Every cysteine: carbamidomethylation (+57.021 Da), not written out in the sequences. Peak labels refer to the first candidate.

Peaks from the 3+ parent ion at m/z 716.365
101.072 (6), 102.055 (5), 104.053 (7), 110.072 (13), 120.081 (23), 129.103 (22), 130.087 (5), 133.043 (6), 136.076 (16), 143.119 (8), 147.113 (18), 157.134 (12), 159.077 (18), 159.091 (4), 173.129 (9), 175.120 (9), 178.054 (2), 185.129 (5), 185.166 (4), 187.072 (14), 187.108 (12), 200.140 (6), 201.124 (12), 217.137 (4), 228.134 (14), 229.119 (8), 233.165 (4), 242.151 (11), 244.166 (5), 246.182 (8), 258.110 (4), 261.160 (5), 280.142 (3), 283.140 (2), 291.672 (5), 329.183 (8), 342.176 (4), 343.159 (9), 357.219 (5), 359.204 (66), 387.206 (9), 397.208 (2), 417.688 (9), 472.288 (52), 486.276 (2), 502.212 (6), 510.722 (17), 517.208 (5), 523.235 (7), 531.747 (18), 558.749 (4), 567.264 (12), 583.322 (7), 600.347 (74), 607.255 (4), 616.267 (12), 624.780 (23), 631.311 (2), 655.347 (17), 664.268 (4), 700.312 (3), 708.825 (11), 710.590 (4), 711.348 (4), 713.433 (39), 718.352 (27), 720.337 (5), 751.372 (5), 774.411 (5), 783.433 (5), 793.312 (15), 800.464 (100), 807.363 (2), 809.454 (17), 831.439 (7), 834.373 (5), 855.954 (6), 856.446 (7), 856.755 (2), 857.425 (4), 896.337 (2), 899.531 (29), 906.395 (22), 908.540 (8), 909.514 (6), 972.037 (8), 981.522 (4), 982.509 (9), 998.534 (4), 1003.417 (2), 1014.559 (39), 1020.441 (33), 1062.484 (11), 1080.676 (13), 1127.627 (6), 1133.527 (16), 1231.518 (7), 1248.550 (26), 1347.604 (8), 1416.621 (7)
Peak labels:
y7 800.464
y5 600.347
y3 359.204
y4 472.288
y6 713.433
y9 1014.559
b9 1020.441
y8 899.531
b11 1248.550
b11 2+ 624.780
b8 906.395
a2 159.077
b9 2+ 510.722
b10 1133.527
b7 793.312
y4-NH3 2+ 228.134
b2 187.072
Imm-H 110.072
internal-SL 201.124
b10 2+ 567.264
internal-VS 187.108
b11-NH3 2+ 616.267
internal-LQ 242.151
b13-H2O 2+ 708.825
y1 175.120
internal-NLD 343.159
internal-SL-CO 173.129
internal-SLQ 329.183
internal-LD 229.119
b11-NH3 1231.518
y5-NH3 583.322
b9-NH3 2+ 502.212
Imm-Q 101.072
Imm-E 102.055
y6 2+ 357.219
y7-NH3 783.433
y5-H2O 2+ 291.672
b6 664.268
y3-NH3 342.176
b10-NH3 2+ 558.749
internal-QE 258.110
b9-NH3 1003.417
Top candidate: DAPDHQELNLDVSLQLPSR (0.99)
PTMs: none
Theoretical neutral mass: 2146.0655 Da
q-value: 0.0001

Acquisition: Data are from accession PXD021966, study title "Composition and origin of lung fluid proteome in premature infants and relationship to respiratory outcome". The material is from Homo sapiens. The sample: material: tracheal aspirate; clinical group: intubated premature infant with lung injury. The digestion used trypsin. The instrument in this experiment was Q Exactive; ions were fragmented by HCD.